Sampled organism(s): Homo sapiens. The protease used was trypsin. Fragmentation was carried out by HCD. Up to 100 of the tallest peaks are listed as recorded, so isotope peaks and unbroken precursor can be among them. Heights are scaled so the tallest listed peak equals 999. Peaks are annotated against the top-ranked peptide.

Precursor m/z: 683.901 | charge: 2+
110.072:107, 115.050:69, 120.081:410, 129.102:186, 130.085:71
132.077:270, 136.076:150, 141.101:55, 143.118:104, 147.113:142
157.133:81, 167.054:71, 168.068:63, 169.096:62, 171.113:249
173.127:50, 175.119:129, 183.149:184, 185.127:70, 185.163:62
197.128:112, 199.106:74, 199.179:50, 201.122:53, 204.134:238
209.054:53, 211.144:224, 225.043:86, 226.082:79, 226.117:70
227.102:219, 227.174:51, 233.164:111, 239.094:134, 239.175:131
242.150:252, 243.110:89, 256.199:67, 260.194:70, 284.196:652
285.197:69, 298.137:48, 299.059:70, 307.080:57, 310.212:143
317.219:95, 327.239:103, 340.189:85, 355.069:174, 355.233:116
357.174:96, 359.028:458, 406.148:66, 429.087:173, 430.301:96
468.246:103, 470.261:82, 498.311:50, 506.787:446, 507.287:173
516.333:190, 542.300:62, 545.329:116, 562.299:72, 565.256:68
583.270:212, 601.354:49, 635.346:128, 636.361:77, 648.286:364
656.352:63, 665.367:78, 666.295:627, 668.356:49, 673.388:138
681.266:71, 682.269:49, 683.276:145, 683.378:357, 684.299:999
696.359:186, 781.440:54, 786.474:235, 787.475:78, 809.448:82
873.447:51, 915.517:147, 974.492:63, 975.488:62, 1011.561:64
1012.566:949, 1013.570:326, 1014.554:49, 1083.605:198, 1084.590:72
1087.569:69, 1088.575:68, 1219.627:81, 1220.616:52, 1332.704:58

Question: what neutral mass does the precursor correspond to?
Computed: 1365.787 Da. Method: (m/z − 1.00728) × 2.

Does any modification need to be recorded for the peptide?
Modified: yes (deamidation on Q6).

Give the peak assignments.
- 147.113: y1 +K
- 204.134: y2 +G
- 317.219: y3 +L
- 430.301: y4 +L
- 545.329: y5 +D
- 673.388: y6 +Q
- 786.474: y7 +I
- 915.517: y8 +Q[+0.9840]
- 1012.566: y9 +P
- 506.787: y9^2
- 1083.605: y10 +A
- 542.300: y10^2
- 171.113: b2 +LG
- 284.196: b3 +I
- 355.233: b4 +A
- 129.102: y1-18
- 130.085: y1-17
- 143.118: a2
- 256.199: a3
- 327.239: a4
- 242.150: internal-GIA
- 298.137: internal-APQ[+0.9840]
- 357.174: internal-IQD
- 468.246: internal-PQ[+0.9840]IQ
- 470.261: internal-IQDL
- 583.270: internal-PQ[+0.9840]IQD
- 696.359: internal-PQ[+0.9840]IQDL
- 285.197: b3 isotope
- 507.287: y9^2 isotope
- 787.475: y7 isotope
- 1013.570: y9 isotope

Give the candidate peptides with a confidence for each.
{"LGIAPQ[+0.9840]IQDLLGK": "99%"}